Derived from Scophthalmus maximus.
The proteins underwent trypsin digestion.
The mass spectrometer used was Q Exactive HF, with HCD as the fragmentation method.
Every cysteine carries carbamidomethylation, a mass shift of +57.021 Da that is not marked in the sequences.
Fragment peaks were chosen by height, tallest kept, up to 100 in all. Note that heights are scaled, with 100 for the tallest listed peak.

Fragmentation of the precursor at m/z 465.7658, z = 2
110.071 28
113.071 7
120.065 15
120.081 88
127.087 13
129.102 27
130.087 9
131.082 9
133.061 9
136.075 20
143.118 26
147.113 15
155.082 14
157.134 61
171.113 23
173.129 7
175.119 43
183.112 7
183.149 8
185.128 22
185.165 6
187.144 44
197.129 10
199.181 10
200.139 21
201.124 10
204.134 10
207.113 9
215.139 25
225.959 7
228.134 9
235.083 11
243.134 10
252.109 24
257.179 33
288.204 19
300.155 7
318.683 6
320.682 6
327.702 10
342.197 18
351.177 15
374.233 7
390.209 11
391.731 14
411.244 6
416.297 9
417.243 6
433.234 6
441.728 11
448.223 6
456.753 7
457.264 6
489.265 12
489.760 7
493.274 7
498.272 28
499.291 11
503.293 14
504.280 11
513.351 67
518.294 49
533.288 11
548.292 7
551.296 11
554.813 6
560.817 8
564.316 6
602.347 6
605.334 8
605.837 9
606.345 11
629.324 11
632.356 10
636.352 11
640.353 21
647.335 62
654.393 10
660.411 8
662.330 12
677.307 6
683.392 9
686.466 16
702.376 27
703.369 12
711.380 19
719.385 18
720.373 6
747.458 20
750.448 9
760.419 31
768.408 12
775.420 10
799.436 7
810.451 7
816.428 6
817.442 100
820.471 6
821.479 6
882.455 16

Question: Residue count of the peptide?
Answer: Its length is 8 residues.

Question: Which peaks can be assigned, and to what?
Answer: 143.118 = a(2), 171.113 = b(2), 175.119 = y(1), 288.204 = y(2), 300.155 = int(GLE), 417.243 = y(3), 518.294 = y(4), 629.324 = y(5)-18, 647.335 = y(5), 760.419 = y(6), 799.436 = y(7)-18, 817.442 = y(7)

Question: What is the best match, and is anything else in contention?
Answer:
* LGLETELR | 0.99
Another precursor seems to contribute: ALTILNQHLNTR, 3+, precursor 465.27. Ions: 185.128 = b(2), 390.209 = y(3), 503.293 = y(4), 640.353 = y(5), 768.408 = y(6), 882.455 = y(7)